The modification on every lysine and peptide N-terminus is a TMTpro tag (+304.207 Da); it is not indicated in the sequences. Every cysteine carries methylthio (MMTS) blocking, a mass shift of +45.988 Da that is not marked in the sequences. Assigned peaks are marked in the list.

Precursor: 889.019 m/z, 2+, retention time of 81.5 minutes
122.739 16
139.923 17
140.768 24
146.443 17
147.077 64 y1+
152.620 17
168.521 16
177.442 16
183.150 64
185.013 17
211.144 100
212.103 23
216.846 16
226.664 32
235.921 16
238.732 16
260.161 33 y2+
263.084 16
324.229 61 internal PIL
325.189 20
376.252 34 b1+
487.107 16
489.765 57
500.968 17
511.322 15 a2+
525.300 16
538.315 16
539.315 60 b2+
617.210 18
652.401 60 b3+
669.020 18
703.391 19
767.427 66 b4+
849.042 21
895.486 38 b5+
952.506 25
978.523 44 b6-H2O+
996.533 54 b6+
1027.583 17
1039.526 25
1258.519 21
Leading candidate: AYLDQTVVPILLQ [0.99]
Modifications: only the fixed ones; Formula: C77[13C]7H138N16[15N]2O23; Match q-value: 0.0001; Protein match: Protein dpy-30 homolog (DPY30, Q9C005); Measured neutral mass: 1776.023 Da; Order not shown by the fragments: V7-L11

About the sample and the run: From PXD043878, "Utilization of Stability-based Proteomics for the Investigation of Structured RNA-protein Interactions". The sample is from Homo sapiens. Sample conditions: strain: LNCaP; material: nuclear lysate. Proteolysis: trypsin. Acquired on Orbitrap Exploris 480 with HCD.